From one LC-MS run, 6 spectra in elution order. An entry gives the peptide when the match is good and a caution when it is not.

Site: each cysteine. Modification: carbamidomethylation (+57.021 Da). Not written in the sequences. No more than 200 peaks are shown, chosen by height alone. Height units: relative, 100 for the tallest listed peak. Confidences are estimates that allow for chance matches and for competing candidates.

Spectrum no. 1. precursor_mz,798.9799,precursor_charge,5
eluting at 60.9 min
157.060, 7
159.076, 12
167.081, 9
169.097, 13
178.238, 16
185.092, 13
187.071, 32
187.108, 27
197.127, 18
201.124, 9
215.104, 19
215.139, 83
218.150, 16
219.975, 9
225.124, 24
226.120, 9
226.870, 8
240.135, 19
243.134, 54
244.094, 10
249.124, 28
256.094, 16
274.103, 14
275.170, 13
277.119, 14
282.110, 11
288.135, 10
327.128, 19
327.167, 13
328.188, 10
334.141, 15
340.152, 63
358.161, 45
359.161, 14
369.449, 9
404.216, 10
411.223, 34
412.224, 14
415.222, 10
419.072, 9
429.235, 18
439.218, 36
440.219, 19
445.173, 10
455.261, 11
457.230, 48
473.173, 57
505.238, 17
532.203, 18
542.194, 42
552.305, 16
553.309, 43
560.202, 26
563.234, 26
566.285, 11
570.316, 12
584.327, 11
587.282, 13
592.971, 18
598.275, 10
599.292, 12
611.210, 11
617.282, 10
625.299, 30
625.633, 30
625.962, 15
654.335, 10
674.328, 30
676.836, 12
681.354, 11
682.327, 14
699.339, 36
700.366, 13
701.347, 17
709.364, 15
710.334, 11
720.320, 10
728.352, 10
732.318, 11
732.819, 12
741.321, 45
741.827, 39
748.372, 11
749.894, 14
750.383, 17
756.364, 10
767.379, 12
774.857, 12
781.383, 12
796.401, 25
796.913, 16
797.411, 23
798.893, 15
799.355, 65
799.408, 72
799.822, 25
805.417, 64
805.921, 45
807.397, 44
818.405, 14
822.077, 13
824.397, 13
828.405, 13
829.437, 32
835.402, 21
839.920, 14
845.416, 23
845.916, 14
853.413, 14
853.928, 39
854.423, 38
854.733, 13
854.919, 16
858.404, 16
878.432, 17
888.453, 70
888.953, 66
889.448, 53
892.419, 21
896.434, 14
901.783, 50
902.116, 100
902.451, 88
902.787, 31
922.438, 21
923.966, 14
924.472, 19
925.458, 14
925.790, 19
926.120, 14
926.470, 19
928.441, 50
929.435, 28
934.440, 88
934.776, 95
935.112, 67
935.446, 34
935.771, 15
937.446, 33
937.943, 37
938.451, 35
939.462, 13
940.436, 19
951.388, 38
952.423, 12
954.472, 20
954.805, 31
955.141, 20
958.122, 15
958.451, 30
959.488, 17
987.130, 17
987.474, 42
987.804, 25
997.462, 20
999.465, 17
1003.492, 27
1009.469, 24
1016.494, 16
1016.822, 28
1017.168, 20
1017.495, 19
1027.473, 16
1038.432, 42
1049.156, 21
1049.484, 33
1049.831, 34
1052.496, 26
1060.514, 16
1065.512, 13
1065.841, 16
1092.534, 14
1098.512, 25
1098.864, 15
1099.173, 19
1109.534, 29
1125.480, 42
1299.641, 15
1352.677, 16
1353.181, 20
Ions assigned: 275.170 -> y2, 404.216 -> y3, 829.437 -> y7, 415.222 -> y7++, 1299.641 -> y12, 805.417 -> y15++, 937.446 -> y17++, 625.299 -> y17+++, 854.733 -> y24+++, 934.440 -> y27+++, 958.122 -> y28+++, 987.130 -> y29+++, 1049.156 -> y31+++, 243.134 -> b2, 358.161 -> b3, 457.230 -> b4, 570.316 -> b5, 748.372 -> y14-NH3++, 796.913 -> y15-NH3++, 839.920 -> y16-H3PO4++, 888.453 -> y17-H3PO4++, 928.441 -> y17-H2O++, 923.966 -> y18-H3PO4++, 959.488 -> y19-H3PO4++, 1060.514 -> y21-H3PO4++, 225.124 -> b2-H2O, 340.152 -> b3-H2O, 439.218 -> b4-H2O, 552.305 -> b5-H2O, 828.405 -> b7-H2O, 878.432 -> b17-H2O++, 215.139 -> a2, 429.235 -> a4, 240.135 -> internal APA, 256.094 -> internal GES-H2O, 274.103 -> internal GES, 327.167 -> internal SAPA, 328.188 -> internal IDV, 334.141 -> internal EFG, 455.261 -> internal PAASK, 359.161 -> b3 M+1, 440.219 -> b4-H2O M+1, 625.633 -> y17+++ M+1, 625.962 -> y17+++ M+2, 797.411 -> y15-NH3++ M+1, 805.921 -> y15++ M+1, 888.953 -> y17-H3PO4++ M+1, 889.448 -> y17-H3PO4++ M+2, 924.472 -> y18-H3PO4++ M+1, 934.776 -> y27+++ M+1, 935.112 -> y27+++ M+2, 935.446 -> y27+++ M+3, 937.943 -> y17++ M+1, 938.451 -> y17++ M+2, 958.451 -> y28+++ M+1, 1049.484 -> y31+++ M+1
Shortlist:
  EIDVLEFGESAPAASKEN[Deamidated]SAAPS[Phospho]PGRPQSASPAKEEQK	0.60
  EIDVLEFGESAPAASKENSAAPS[Phospho]PGRPQSASPAKEEQK with an M+1 precursor	0.25
The extra dalton could be deamidation or an isotope peak.
Protein's organism: Mus musculus

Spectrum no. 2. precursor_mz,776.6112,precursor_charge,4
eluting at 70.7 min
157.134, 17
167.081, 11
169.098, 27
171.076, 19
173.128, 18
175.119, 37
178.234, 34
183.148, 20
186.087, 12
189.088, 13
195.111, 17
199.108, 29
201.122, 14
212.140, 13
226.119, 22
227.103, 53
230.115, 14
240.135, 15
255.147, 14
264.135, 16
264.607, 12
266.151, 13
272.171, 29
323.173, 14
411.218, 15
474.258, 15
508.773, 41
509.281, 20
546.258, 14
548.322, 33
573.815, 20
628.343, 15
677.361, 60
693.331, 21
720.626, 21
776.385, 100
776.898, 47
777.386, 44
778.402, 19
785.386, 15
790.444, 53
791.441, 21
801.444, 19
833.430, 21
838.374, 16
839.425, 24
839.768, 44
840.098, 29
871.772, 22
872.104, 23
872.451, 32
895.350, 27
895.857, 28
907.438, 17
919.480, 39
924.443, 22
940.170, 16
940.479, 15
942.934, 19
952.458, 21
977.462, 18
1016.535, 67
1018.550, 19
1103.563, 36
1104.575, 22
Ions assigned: 175.119 -> y1, 272.171 -> y2, 548.322 -> y4, 677.361 -> y5, 790.444 -> y6, 919.480 -> y7, 1016.535 -> y8, 508.773 -> y8++, 1103.563 -> y9, 895.350 -> b15++, 255.147 -> y2-NH3, 266.151 -> y4-NH3++, 693.331 -> b7-H3PO4, 157.134 -> a2, 791.441 -> y6 M+1, 895.857 -> b15++ M+1, 1104.575 -> y9 M+1
Shortlist:
  ALQSHSS[Phospho]PECKEEPEPLSPELEYIPR with an M+1 precursor	0.60
  ALQSHS[Phospho]SPECKEEPEPLSPELEYIPR with an M+1 precursor	0.15
  ALQS[Phospho]HSSPECKEEPEPLSPELEYIPR with an M+1 precursor	0.15
The peaks do not settle the modification site.
Protein's organism: Mus musculus

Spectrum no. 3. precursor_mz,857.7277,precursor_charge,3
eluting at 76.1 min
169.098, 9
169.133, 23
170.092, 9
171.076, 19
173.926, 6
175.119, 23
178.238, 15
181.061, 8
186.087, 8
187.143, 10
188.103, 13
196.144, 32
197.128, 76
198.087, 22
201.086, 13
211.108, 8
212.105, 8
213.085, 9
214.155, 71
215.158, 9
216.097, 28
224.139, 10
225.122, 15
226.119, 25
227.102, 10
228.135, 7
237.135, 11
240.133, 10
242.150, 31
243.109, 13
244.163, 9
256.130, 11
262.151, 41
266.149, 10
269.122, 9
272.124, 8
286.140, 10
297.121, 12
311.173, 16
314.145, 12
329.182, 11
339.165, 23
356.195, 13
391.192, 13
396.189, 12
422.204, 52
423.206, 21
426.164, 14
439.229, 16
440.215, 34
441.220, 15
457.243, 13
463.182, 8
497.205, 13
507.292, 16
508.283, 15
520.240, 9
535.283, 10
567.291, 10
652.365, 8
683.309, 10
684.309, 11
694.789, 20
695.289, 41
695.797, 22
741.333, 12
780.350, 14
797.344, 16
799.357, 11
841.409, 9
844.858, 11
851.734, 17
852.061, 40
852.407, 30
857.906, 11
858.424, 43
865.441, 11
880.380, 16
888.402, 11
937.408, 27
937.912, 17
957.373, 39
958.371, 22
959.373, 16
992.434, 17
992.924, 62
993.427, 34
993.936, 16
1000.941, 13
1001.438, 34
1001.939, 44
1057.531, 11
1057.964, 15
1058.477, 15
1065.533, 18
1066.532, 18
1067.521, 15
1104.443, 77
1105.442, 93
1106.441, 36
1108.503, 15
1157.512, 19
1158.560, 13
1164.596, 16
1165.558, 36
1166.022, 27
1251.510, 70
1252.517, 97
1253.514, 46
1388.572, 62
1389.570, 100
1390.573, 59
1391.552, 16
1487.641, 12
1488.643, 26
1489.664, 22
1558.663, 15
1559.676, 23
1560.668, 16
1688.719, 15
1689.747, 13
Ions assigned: nothing assigned
Shortlist: unassigned

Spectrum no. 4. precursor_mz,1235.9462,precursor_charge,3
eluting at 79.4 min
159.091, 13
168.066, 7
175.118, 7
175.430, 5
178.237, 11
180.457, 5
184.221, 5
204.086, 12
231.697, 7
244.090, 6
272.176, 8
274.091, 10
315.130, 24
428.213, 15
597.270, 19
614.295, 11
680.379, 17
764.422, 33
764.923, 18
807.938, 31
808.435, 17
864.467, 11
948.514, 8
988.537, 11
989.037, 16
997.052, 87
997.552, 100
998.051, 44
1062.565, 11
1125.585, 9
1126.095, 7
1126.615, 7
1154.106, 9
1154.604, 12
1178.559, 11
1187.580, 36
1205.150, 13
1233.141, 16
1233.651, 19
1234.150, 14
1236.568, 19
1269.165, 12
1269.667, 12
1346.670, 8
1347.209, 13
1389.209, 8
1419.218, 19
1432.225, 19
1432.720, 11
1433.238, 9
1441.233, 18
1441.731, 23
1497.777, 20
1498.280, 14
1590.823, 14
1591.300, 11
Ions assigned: 175.118 -> y1, 680.379 -> y14++, 764.422 -> y16++, 807.938 -> y17++, 864.467 -> y18++, 948.514 -> y20++, 997.052 -> y21++, 1125.585 -> y24++, 1154.106 -> y25++, 1233.141 -> y27++, 244.090 -> b2, 315.130 -> b3, 428.213 -> b4, 614.295 -> b5, 988.537 -> y21-NH3++, 1346.670 -> y30-H3PO4++, 597.270 -> b5-NH3, 159.091 -> W immonium, 764.923 -> y16++ M+1, 808.435 -> y17++ M+1, 989.037 -> y21-NH3++ M+1, 997.552 -> y21++ M+1, 998.051 -> y21++ M+2, 1126.095 -> y24++ M+1, 1154.604 -> y25++ M+1, 1233.651 -> y27++ M+1, 1234.150 -> y27++ M+2
Shortlist:
  QDALWISTS[Phospho]SAGTGGAEPPALSPAPASPARPVSPAPGR with an M+1 precursor	0.30
  QDALWIS[Phospho]TSSAGTGGAEPPALSPAPASPARPVSPAPGR with an M+1 precursor	0.25
  QDALWISTSS[Phospho]AGTGGAEPPALSPAPASPARPVSPAPGR with an M+1 precursor	0.20
  QDALWIST[Phospho]SSAGTGGAEPPALSPAPASPARPVSPAPGR with an M+1 precursor	0.15
The peaks do not settle the modification site.
Protein's organism: Mus musculus

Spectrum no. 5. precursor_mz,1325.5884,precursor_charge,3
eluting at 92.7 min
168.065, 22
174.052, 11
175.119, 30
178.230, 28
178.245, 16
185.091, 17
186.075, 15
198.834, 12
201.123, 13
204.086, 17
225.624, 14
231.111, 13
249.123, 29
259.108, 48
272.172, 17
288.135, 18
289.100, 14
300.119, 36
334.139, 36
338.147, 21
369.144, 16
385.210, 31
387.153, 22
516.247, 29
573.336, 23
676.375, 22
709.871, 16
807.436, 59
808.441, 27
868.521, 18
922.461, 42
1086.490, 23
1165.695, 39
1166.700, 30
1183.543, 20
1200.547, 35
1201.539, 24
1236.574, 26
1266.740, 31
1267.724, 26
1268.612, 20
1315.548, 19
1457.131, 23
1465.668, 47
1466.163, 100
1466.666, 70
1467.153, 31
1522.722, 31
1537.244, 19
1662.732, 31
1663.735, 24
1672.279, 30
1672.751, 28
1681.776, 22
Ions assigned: 175.119 -> y1, 573.336 -> y5, 807.436 -> y7, 922.461 -> y8, 1200.547 -> y10, 1662.732 -> y14, 334.139 -> b3, 1457.131 -> y26-H2O++, 1465.668 -> y27-H3PO4++, 259.108 -> b2-H2O, 516.247 -> b5-H2O, 249.123 -> a2, 300.119 -> internal PSD, 385.210 -> internal ISPS, 387.153 -> internal SPSD, 808.441 -> y7 M+1, 1466.163 -> y27-H3PO4++ M+1, 1466.666 -> y27-H3PO4++ M+2, 1663.735 -> y14 M+1
Shortlist:
  EFGISPSDIPFSQGGGSRPDLS[Phospho]PSYDYDDFSPSITR with an M+1 precursor	0.35
  EFGISPSDIPFS[Phospho]QGGGSRPDLSPSYDYDDFSPSITR with an M+1 precursor	0.10
  EFGISPSDIPFSQGGGS[Phospho]RPDLSPSYDYDDFSPSITR with an M+1 precursor	0.10
The peaks do not settle the modification site.

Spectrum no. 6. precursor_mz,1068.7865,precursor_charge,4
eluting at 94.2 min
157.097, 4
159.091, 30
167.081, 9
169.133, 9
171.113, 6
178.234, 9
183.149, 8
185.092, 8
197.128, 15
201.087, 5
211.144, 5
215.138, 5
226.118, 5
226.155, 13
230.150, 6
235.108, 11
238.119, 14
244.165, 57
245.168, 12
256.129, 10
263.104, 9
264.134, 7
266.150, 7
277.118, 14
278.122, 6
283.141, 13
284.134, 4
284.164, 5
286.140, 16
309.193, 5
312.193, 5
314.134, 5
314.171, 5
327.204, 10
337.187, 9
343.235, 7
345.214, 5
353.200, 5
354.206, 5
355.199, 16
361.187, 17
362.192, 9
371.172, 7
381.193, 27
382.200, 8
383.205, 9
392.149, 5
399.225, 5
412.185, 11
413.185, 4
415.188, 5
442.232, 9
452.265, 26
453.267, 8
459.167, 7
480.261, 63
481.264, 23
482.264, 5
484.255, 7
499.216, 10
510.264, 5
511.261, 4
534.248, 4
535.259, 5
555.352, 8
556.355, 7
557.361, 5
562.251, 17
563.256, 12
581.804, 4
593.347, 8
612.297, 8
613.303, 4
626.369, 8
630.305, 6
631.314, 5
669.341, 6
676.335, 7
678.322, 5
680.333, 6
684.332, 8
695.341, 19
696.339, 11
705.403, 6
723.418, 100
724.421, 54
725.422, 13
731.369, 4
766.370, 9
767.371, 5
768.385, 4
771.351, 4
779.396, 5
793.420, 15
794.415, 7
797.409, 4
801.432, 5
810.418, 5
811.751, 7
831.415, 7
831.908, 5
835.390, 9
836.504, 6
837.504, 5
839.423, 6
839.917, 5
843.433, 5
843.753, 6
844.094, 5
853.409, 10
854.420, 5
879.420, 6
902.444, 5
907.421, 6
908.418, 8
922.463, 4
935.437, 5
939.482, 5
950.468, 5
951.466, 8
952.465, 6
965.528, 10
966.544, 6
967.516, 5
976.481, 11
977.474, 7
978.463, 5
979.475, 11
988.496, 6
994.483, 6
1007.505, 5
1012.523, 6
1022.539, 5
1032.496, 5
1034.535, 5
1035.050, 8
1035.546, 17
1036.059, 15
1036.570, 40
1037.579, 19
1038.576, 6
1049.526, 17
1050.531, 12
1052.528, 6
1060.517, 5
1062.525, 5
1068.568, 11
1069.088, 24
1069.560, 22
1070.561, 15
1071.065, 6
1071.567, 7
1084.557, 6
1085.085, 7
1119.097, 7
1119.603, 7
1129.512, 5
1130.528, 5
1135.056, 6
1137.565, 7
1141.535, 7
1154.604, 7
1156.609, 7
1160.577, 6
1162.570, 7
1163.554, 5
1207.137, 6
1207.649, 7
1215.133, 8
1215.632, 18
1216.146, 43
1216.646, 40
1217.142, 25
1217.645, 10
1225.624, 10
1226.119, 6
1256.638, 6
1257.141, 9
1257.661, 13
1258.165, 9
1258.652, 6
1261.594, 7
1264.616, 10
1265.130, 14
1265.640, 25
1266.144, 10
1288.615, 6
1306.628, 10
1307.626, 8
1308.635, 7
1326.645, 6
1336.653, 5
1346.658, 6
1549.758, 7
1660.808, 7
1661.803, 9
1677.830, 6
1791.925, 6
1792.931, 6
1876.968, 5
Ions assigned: 244.165 -> y2, 343.235 -> y3, 626.369 -> y5, 723.418 -> y6, 836.504 -> y7, 965.528 -> y8, 1036.570 -> y9, 197.128 -> b2, 284.164 -> b3, 355.199 -> b4, 766.370 -> b8, 853.409 -> b9, 950.468 -> b10, 1049.526 -> b11, 1261.594 -> b13, 979.475 -> b28+++, 226.155 -> y2-H2O, 1022.539 -> y18-H3PO4++, 1062.525 -> y18-H2O++, 1288.615 -> y22-NH3++, 266.150 -> b3-H2O, 337.187 -> b4-H2O, 835.390 -> b9-H2O, 1032.496 -> b11-NH3, 1660.808 -> b17-H2O, 1661.803 -> b17-NH3, 831.415 -> b17-NH3++, 169.133 -> a2, 327.204 -> a4, 922.463 -> a10, 226.118 -> internal APG, 238.119 -> internal PSA-H2O, 256.129 -> internal PSA, 283.141 -> internal PGQ, 286.140 -> internal STP, 314.134 -> internal ESP, 314.171 -> internal LAE, 371.172 -> internal PSW, 381.193 -> internal PPW, 383.205 -> internal PWV, 412.185 -> internal PGQE, 442.232 -> internal PDTK, 452.265 -> internal PPTR, 480.261 -> internal PPWV, 484.255 -> internal PSWL, 499.216 -> internal PGQES, 630.305 -> internal PDTKST, 684.332 -> internal PSWLAE, 159.091 -> W immonium, 245.168 -> y2 M+1, 382.200 -> internal PPW M+1, 413.185 -> internal PGQE M+1, 453.267 -> internal PPTR M+1, 481.264 -> internal PPWV M+1, 482.264 -> internal PPWV M+2, 631.314 -> internal PDTKST M+1, 724.421 -> y6 M+1, 725.422 -> y6 M+2, 767.371 -> b8 M+1, 837.504 -> y7 M+1, 854.420 -> b9 M+1, 951.466 -> b10 M+1, 952.465 -> b10 M+2, 1037.579 -> y9 M+1, 1038.576 -> y9 M+2, 1050.531 -> b11 M+1
Shortlist:
  VPSAPGQESPVPDTKSTPPTRNEPTT[Phospho]PSWLAEIPPWVPK with an M+1 precursor	0.25
  VPSAPGQESPVPDTKST[Phospho]PPTRNEPTTPSWLAEIPPWVPK with an M+1 precursor	0.20
  VPSAPGQESPVPDTKSTPPTRNEPT[Phospho]TPSWLAEIPPWVPK with an M+1 precursor	0.10
  VPSAPGQESPVPDTKSTPPTRNEPTTPS[Phospho]WLAEIPPWVPK with an M+1 precursor	0.10
The peaks do not settle the modification site.

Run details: Source species: Mus musculus. The proteins were cleaved with trypsin. How were the spectra acquired? On Orbitrap Fusion Lumos, using HCD.